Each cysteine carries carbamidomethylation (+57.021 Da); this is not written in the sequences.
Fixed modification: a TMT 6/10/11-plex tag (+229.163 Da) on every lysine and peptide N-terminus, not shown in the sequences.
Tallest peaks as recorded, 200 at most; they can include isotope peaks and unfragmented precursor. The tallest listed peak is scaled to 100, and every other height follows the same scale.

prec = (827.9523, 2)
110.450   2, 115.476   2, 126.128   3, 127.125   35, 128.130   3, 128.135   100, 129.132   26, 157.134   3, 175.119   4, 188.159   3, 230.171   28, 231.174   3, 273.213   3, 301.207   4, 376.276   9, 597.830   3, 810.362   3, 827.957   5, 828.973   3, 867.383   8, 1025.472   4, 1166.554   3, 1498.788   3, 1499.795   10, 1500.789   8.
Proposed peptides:
1. ACYEGGWLIK (confidence 99%)
Mods: only the fixed ones
Theoretical neutral mass: 1653.8954 Da
Error: -3.3 ppm
Share of listed intensity explained: 84%
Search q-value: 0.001
Protein: Glycine cleavage system H protein (gcshb, Q6DGX4)
Taxon: Danio rerio
Order not fixed by the main ion series: Y3-G5, W7-L8
Matched peaks: reporter ion = 126.128; reporter ion = 127.125; reporter ion = 128.130; reporter ion = 128.135; reporter ion = 129.132; intact tag = 230.171; intact tag iso1 = 231.174; a1 = 273.213; b1 = 301.207; y1 = 376.276; y8^2 = 597.830; b5 = 810.362; precursor^2 = 827.957; b6 = 867.383; b8 = 1166.554

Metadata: The biological source of the sample is Danio rerio. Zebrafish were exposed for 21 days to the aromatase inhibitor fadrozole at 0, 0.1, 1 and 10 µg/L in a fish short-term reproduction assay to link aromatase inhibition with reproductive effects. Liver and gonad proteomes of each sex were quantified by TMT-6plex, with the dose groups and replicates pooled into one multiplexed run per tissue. Protein cleavage by trypsin. Data were collected on Q Exactive.